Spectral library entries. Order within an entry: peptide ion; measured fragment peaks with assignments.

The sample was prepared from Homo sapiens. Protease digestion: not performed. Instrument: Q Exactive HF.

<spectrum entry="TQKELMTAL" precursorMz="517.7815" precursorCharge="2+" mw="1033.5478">
<masses>72.082 74.061 83.689 83.703 84.045 84.082 86.097 88.076 89.061 100.113 101.071 102.056 104.054 110.072 118.123 119.082 129.103 130.760 130.772 130.782 130.788 130.797 132.103 133.086 136.076 137.060 145.097 146.092 157.134 164.258 165.055 166.087 173.092 195.077 203.140 223.108 230.114 239.155 255.228 304.188 309.182 316.500 413.226 430.312 487.253 523.151 639.671 656.343 698.235 701.382 906.680 955.168 955.285</masses>
<heights>126 205 72 265 71 158 999 116 174 99 64 64 293 67 78 190 167 65 77 158 150 110 538 185 164 40 115 33 58 37 42 300 103 69 337 78 146 394 48 52 90 49 53 49 65 117 55 95 66 64 70 67 76</heights>
<assignment>"" "a1" "" "" "imm E-18" "imm K-17" "imm L/I" "" "" "" "imm Q" "imm E" "imm M" "" "" "" "" "" "" "" "" "" "y1" "" "" "" "" "" "" "" "" "" "" "" "y2" "" "b2" "" "" "y3" "" "" "" "" "b4" "" "" "" "" "" "" "" ""</assignment>
</spectrum>
Reliability: confident, 99%

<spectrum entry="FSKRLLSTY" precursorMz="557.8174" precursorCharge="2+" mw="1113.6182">
<masses>83.700 83.708 84.045 84.081 86.097 100.113 101.071 116.071 118.123 119.050 120.081 129.103 130.776 130.784 130.796 130.812 136.076 162.092 165.055 166.087 167.071 176.470 180.101 182.081 186.123 187.678 189.087 197.164 199.108 199.181 207.113 208.977 208.989 217.632 219.136 226.706 227.103 227.176 235.108 242.187 265.119 283.130 321.177 334.140 343.663 370.159 523.138 592.880 599.499 632.395 670.321 717.480 745.472 752.428 757.349 814.493 832.505 874.431 877.969 905.553 915.547 933.540 967.553 1114.615</masses>
<heights>173 221 62 477 448 103 51 58 64 53 690 999 102 159 197 54 433 42 211 52 43 35 39 583 44 35 151 46 45 39 118 60 90 39 66 35 40 44 85 69 66 284 71 59 44 65 82 49 46 54 60 92 311 101 70 151 112 358 61 71 117 123 109 292</heights>
<assignment>"" "" "" "imm K-17" "imm L/I" "" "" "" "" "" "imm F" "" "" "" "" "" "imm Y" "" "" "" "" "" "" "y1" "" "" "int(ST)" "" "" "int(LL-28)" "a2" "" "" "" "" "" "" "int(LL)" "b2" "" "y2-18" "y2" "" "" "" "y3" "" "" "" "b5" "" "a6" "b6" "y6" "" "b7-18" "b7" "" "" "a8" "b8-18" "b8" "y8" ""</assignment>
</spectrum>
Reliability: confident, 99%

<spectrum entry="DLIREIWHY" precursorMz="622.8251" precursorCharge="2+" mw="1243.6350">
<masses>86.097 110.072 120.081 129.103 130.065 130.729 130.755 130.765 136.076 156.077 159.092 187.108 201.124 222.103 229.119 301.130 319.141 324.147 467.761 505.221 627.347 712.439 740.432 757.460 797.455 814.480 886.415 898.518 920.546 926.511 990.555 1018.550 1035.576 1063.569 1081.580 1129.619 1226.624 1244.645</masses>
<heights>32 201 23 12 10 10 33 12 30 16 24 11 23 26 13 17 127 14 10 19 34 18 108 11 14 19 10 70 19 448 33 93 287 184 145 66 23 999</heights>
<assignment>"imm L/I" "imm H" "" "" "" "" "" "" "imm Y" "" "imm W" "" "a2" "" "b2" "y2-18" "y2" "int(WH)" "" "y3" "b5" "a6" "b6" "" "" "" "y6-17" "a7" "" "b7" "" "" "a8" "b8" "" "y8" "" "precursor"</assignment>
</spectrum>
Reliability: confident, 99%